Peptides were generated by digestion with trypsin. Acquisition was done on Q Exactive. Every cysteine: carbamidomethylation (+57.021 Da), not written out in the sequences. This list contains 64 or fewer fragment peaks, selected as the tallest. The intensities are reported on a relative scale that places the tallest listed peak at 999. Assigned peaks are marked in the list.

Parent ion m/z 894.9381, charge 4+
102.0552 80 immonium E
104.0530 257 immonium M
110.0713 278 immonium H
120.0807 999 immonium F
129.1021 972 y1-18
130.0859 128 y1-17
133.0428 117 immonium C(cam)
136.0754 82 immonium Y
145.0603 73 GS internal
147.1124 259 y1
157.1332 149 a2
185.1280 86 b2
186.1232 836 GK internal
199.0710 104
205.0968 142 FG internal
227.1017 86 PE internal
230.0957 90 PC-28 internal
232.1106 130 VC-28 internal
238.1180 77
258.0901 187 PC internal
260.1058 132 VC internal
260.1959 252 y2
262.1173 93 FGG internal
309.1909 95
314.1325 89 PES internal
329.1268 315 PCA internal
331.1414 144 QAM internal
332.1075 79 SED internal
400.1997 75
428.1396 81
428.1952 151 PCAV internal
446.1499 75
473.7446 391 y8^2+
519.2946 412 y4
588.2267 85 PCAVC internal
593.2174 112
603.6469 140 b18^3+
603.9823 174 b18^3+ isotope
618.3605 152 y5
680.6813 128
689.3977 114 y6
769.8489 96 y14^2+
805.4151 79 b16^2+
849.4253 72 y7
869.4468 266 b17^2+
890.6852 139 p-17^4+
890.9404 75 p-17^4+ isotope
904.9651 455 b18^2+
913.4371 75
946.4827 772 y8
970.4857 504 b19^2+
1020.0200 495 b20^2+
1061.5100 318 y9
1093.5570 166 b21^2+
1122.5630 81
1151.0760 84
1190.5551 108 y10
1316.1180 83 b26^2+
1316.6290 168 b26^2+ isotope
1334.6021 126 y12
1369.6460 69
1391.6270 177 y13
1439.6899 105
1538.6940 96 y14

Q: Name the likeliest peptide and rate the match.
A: ALGKPESYVSIHVNGGQAMVFGGSEDPCAVCVLK
Confidence in the match: firm
Not ruled out: none found

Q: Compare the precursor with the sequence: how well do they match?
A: That is an error of +0.6 ppm, since the calculated m/z is 894.9376.

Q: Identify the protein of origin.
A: Macrophage migration inhibitory factor homolog (Bm1_28435, P91850), residues 30 to 63.

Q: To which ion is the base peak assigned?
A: The signal at m/z 120.0807 corresponds to immonium F, namely the immonium ion of phenylalanine.